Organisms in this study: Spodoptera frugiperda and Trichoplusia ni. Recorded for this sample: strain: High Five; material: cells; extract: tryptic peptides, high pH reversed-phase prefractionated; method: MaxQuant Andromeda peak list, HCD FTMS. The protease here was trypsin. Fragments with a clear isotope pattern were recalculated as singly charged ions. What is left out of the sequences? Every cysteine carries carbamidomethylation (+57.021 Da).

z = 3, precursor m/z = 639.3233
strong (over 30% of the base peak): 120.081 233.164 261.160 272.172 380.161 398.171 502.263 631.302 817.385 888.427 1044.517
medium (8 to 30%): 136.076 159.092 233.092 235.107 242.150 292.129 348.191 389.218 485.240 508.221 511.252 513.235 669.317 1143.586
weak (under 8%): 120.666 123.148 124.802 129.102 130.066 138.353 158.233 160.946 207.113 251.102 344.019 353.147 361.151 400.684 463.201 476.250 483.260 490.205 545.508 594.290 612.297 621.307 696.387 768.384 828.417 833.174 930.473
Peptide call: FLPDGSGVVGVAWETEPR (90%)
Explained intensity: 53%
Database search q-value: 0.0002
Source protein: Acylamino-acid-releasing enzyme (LOC113492196, A0A7E5VAP2)
Observed mass: 1914.948 Da
Stretches of unproven order: F1-L2, P3-V8, G10-V11, T15-E16, P17-R18
Fragment assignments: 272.172 = y2; 502.263 = y4; 631.302 = y5; 817.385 = y6; 888.427 = y7; 1044.517 = y9; 1143.586 = y10; 828.417 = y16++; 261.160 = b2; 485.240 = y4-NH3; 400.684 = y6-NH3++; 233.164 = a2; 513.235 = internal PDGSGV; 120.081 = imm F; 159.092 = imm W